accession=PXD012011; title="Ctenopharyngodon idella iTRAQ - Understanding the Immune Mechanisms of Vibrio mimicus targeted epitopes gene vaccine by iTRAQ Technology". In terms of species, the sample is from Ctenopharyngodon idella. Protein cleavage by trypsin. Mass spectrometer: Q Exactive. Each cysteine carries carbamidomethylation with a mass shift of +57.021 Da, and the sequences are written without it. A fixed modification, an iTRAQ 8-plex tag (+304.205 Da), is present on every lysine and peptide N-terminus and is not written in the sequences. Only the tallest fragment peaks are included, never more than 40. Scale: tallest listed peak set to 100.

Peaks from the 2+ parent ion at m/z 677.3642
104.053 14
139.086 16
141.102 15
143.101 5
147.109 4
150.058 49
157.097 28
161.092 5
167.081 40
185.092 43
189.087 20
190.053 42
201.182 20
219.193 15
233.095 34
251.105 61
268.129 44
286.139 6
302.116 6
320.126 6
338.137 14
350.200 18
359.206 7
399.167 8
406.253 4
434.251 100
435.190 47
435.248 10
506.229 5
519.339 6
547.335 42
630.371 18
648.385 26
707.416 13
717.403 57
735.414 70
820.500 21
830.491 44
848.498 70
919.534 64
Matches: {"EITSLAPSTM": "99%"}
Modifications: only the fixed ones | Theoretical neutral mass: 1352.7164 Da | Precursor mass error: -1.9 ppm | Explained intensity: 84% | Cleavages seen: 9 of 9 | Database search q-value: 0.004 | Source protein: Actin, cytoplasmic 1 (actb, P83751) | Residues: 316-325 | Taxon: Ctenopharyngodon idella | Neutral mass: 1352.714 Da | Peptide ends: one end was not made by the enzyme | Stretches of unproven order: none
Peak assignments: 434.251 = b1, 735.414 = b4, 848.498 = b5, 919.534 = b6, 251.105 = y2, 717.403 = b4-H2O, 150.058 = y1, 435.190 = y4, 268.129 = int PST-H2O, 830.491 = b5-H2O, 185.092 = int PS, 547.335 = b2, 167.081 = int PS-H2O, 233.095 = y2-H2O, 157.097 = int PS-CO, 648.385 = b3, 820.500 = a5, 189.087 = int TS, 630.371 = b3-H2O, 338.137 = y3, 104.053 = imm M, 519.339 = a2, 286.139 = int PST, 320.126 = y3-H2O, 506.229 = y5, 161.092 = int TS-CO, 406.253 = a1